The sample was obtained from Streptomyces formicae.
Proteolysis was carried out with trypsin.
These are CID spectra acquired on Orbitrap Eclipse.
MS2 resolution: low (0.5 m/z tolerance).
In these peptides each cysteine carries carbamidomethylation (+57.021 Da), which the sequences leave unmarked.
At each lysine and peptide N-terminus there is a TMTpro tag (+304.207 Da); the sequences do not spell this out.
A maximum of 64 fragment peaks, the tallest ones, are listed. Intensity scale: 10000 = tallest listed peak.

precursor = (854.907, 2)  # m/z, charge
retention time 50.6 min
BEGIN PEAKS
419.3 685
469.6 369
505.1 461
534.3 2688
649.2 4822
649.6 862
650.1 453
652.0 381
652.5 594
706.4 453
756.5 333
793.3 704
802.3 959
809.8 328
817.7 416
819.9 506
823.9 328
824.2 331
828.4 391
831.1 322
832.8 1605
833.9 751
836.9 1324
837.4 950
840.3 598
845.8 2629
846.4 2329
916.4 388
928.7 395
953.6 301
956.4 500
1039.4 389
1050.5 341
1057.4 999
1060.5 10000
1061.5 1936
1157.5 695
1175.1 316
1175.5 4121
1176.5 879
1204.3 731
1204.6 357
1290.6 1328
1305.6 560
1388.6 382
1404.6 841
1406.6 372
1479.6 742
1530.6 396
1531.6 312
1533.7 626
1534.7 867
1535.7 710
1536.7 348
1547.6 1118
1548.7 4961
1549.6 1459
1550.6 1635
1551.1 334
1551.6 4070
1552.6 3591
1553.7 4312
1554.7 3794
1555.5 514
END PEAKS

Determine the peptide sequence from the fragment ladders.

The precursor ion (m/z 854.907, charge 2+) has a neutral mass of 1707.799 Da.

y ions, from the C-terminus, starting at water plus a proton (19.018):
y 505.1: +486.1 = a gap (residues unknown)
y 916.4: +411.3 = a gap (residues unknown)
y 1060.5: +144.1 = a gap, perhaps G + S
y 1175.5: +115.0 = D
y 1290.6: +115.1 = D
From the final y ion to the whole peptide (MH+): 418.2 = N with the terminal +304.21

From the N-terminus, the b series, with one proton (1.007) as its origin:
b1 419.3: +418.3 = N with the terminal +304.21
b2 534.3: +115.0 = D
b3 649.2: +114.9 = D
b4 706.4: +57.2 = G
b5 793.3: +86.9 = S
b6 956.4: +163.1 = Y
b7 1057.4: +101.0 = T
b8 1204.6: +147.2 = F
b9 1305.6: +101.0 = T
b10 1406.6: +101.0 = T
b 1534.7: +128.1 = a gap, perhaps Q, or A + G
Last b -> MH+ - H2O (whole peptide): 156.1 = R

That gives NDDGSYTFTT(128.1 Da)R; these steps do not settle the rest.

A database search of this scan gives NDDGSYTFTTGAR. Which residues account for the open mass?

128.1 = GA (calculated 128.059)
The peptide's calculated mass is 1707.802 Da.

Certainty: 99%
Assigned peaks:
m/z 419.3: b1
m/z 505.1: y5
m/z 534.3: b2
m/z 649.2: b3
m/z 706.4: b4
m/z 793.3: b5
m/z 845.8: parent-H2O++
m/z 916.4: y8
m/z 956.4: b6
m/z 1039.4: b7-H2O
m/z 1057.4: b7
m/z 1060.5: y10
m/z 1061.5: y10 M+1
m/z 1157.5: y11-H2O
m/z 1175.5: y11
m/z 1176.5: y11 M+1
m/z 1204.6: b8
m/z 1290.6: y12
m/z 1305.6: b9
m/z 1388.6: b10-H2O
m/z 1406.6: b10
m/z 1534.7: b12
m/z 1535.7: b12 M+1